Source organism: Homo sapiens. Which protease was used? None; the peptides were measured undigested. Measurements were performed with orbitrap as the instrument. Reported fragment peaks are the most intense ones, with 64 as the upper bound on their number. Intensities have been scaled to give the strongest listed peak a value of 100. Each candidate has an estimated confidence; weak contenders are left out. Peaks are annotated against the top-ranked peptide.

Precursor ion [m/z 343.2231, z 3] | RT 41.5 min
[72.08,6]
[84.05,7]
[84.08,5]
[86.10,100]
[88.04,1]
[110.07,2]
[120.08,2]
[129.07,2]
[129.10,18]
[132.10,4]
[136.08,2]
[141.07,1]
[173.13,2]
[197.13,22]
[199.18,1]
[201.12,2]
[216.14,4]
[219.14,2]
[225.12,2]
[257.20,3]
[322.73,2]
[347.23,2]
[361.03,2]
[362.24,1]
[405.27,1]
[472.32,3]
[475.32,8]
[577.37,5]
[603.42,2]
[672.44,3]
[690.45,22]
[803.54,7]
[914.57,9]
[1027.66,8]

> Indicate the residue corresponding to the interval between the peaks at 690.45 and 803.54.
Taking the difference yields 113.09, in agreement with leucine or isoleucine (L/I), residue mass 113.08.

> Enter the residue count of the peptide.
Residues: 9.

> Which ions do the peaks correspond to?
y_1 (132.10); y_2 (219.14); y_3 (347.23); y_4 (475.32); y_5 (603.42); y_6 (690.45); y_7 (803.54); b_2 (225.12); b_7^2 (405.27); y_2-18 (201.12); y_6-18 (672.44); a_1 (84.05); a_2 (197.13); parent (1027.66); internal SK (216.14); internal KK (257.20); internal SKKK (472.32); imm(K-17) (84.08); imm(L/I) (86.10)

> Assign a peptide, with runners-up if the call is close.
* [Gln->pyro-Glu]-QLISKKKSL: firm

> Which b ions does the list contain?
b2 and b7.

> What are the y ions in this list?
y1, y2, y3, y4, y5, y6 and y7.